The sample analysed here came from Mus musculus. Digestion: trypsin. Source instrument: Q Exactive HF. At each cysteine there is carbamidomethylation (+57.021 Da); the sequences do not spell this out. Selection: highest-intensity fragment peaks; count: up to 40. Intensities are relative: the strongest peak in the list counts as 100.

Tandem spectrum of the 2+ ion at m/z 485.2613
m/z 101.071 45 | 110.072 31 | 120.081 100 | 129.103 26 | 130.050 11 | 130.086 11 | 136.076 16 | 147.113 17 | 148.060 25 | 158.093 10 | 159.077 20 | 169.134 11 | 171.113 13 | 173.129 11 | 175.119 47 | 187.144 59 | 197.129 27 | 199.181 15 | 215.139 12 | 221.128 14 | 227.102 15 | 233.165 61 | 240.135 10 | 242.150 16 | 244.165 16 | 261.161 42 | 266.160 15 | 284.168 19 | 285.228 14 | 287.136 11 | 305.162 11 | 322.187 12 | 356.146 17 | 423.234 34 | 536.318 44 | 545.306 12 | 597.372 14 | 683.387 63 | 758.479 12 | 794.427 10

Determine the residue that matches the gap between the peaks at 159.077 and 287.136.
The residue mass of glutamine (Q) is 128.059, which matches the gap of 128.059.

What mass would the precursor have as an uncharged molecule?
The neutral mass is 968.508 Da, from (m/z − 1.00728) × 2.

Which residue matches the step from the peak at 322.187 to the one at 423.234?
That is a gap of 101.047, so it matches threonine (T) (residue mass 101.048).

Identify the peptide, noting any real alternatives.
TGQFLTFR, probability 99%

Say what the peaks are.
175.12,y1
322.19,y2
423.23,y3
536.32,y4
683.39,y5
159.08,b2
287.14,b3
158.09,y1-NH3
305.16,y2-NH3
794.43,y6-NH3
101.07,imm Q
120.08,imm F

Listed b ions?
b2 and b3.